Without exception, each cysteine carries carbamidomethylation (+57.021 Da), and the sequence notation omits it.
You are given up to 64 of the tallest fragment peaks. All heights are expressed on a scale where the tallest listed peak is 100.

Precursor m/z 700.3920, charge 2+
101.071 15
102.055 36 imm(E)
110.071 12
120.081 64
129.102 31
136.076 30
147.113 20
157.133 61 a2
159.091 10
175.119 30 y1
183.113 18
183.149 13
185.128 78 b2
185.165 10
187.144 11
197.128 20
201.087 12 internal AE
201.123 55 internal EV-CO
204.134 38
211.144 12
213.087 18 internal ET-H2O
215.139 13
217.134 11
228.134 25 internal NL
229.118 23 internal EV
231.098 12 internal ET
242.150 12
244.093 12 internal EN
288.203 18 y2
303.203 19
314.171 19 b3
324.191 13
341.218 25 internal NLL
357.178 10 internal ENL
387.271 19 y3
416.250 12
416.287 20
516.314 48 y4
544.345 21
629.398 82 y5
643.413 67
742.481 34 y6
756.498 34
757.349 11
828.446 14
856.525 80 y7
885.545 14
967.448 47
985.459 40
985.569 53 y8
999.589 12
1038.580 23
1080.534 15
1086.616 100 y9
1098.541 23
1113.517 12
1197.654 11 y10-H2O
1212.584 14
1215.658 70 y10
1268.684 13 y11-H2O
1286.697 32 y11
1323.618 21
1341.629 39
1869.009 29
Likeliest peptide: LAETENLLEVLR (99%)
Theoretical neutral mass: 1398.7718 Da; Error: -1.7 ppm; Intensity explained: 54%; Bonds covered: 11 of 11; Measured neutral mass: 1398.769 Da; Order taken from the database: none

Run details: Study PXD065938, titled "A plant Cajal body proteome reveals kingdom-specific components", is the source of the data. Species sampled: Nicotiana benthamiana. The protein sample was treated with trypsin for digestion. Multiply charged fragments may be listed at their singly charged m/z, since the data were charge-deconvoluted.